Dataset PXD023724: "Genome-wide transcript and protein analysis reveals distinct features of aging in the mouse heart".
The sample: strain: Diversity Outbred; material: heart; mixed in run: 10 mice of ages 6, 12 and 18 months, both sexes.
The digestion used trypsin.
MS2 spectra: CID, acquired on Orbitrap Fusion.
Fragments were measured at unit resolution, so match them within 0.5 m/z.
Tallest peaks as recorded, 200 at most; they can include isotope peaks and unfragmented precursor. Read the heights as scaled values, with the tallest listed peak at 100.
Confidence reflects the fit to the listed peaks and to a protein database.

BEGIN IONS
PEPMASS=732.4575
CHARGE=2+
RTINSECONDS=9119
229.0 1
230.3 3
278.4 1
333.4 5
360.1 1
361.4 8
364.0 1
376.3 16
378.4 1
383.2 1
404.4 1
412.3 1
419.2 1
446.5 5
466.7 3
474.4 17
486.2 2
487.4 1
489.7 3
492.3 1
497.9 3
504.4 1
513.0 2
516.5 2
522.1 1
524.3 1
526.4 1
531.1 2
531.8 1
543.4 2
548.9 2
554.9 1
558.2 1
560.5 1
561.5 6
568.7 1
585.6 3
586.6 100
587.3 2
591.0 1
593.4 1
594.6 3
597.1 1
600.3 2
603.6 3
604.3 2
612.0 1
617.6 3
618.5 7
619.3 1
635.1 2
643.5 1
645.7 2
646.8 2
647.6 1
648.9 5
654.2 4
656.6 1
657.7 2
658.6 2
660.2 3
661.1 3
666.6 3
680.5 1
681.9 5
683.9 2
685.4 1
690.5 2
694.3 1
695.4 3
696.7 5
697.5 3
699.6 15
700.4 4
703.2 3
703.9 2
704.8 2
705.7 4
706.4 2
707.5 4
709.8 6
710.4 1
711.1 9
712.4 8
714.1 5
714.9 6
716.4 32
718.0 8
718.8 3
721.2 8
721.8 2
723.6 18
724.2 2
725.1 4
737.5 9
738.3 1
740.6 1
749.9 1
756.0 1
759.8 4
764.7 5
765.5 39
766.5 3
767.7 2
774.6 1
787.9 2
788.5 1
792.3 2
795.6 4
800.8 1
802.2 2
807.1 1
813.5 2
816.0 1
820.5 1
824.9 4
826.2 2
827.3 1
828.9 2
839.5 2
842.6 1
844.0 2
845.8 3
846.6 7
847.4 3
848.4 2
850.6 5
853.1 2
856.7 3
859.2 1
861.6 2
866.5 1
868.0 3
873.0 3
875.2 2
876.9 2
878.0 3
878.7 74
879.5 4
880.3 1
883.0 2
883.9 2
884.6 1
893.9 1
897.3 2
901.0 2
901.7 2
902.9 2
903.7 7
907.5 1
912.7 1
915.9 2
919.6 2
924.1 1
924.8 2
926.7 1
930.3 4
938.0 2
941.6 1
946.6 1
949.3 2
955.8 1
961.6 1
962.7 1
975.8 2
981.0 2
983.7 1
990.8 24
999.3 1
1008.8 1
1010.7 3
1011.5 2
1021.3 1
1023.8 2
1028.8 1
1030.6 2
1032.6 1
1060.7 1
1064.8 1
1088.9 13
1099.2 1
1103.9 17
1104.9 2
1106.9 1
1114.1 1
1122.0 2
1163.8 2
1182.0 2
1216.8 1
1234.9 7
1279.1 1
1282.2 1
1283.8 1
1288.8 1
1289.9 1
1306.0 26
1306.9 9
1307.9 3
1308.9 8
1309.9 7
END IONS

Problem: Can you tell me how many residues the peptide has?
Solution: Length: 9 residues.

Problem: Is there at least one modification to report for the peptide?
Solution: Yes, the peptide carries a TMT 6/10/11-plex tag on the N-terminus and a TMT 6/10/11-plex tag on K9.

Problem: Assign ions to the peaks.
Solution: y1 = 376.3; y3 = 586.6; y4 = 699.6; y5 = 846.6; y6 = 903.7; y7 = 990.8; y8 = 1103.9; b1 = 361.4; b2 = 474.4; b3 = 561.5; b4 = 618.5; b5 = 765.5; b6 = 878.7; b8 = 1088.9; a1 = 333.4; a2 = 446.5; a5 = 737.5; prec-H2O++ = 723.6; b4 iso1 = 619.3; b5 iso1 = 766.5; b6 iso1 = 879.5; y8 iso1 = 1104.9

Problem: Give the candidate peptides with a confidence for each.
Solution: (+229.16)-MLSGFIPLK(+229.16)
Est. probability: 0.99

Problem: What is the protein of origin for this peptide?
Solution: Murinoglobulin-1 (Mug1, P28665), residues 1387 to 1395; the same sequence is also encoded elsewhere (other genes: 2).

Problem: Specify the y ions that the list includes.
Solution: y1, y3, y4, y5, y6, y7 and y8.

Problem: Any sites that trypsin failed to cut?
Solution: The peptide contains none.